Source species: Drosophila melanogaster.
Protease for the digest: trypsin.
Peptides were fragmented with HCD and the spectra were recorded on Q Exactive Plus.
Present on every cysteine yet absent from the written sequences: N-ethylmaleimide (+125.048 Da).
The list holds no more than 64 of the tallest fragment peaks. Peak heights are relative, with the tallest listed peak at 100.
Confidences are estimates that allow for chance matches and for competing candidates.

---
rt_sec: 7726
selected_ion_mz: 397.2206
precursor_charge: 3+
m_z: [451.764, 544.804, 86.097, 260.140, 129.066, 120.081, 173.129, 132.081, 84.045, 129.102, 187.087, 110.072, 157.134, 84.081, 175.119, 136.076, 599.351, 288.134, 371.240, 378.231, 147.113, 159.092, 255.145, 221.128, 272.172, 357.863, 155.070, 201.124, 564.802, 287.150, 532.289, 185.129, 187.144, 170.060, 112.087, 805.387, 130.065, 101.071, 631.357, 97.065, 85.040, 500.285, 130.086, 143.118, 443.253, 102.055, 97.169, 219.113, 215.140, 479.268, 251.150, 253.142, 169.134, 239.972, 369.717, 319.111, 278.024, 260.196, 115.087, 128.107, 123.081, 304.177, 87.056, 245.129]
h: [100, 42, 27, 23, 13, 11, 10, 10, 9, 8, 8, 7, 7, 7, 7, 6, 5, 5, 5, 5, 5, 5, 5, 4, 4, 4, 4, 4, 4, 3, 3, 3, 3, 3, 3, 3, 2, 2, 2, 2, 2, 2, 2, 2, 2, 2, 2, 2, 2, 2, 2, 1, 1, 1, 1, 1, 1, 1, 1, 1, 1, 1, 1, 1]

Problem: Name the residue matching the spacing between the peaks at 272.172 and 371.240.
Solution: The difference is 99.068, which corresponds to valine (V), residue mass 99.068.

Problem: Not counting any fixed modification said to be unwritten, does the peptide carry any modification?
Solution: No, there is none to report.

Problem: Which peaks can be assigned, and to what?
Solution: {"175.119": "y(1)+ +R", "272.172": "y(2)+ +P", "371.240": "y(3)+ +V", "500.285": "y(4)+ +E", "599.351": "y(5)+ +V", "378.231": "y(6)++ +R", "451.764": "y(7)++ +F", "544.804": "y(8)++ +W", "288.134": "b(2)+ +TW", "255.145": "y(2)-NH3+", "369.717": "y(6)-NH3++", "443.253": "y(7)-NH3++", "287.150": "b(4)-H2O++", "260.140": "a(2)+", "304.177": "int FR", "532.289": "int FRVE", "84.045": "imm(E-H2O)", "102.055": "imm(E)", "112.087": "imm(R-NH3)", "120.081": "imm(F)", "159.092": "imm(W)"}

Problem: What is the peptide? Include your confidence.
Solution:
1. TWFRVEVPR - 0.99

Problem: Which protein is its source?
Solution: LD38375p (Dmel\CG7728, Q9VVC9), residues 990 to 998.

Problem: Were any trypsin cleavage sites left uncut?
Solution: 1 missed: after R4.

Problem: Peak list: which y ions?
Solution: y1, y2, y3, y4, y5, y6, y7 and y8.

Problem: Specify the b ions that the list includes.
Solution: b2.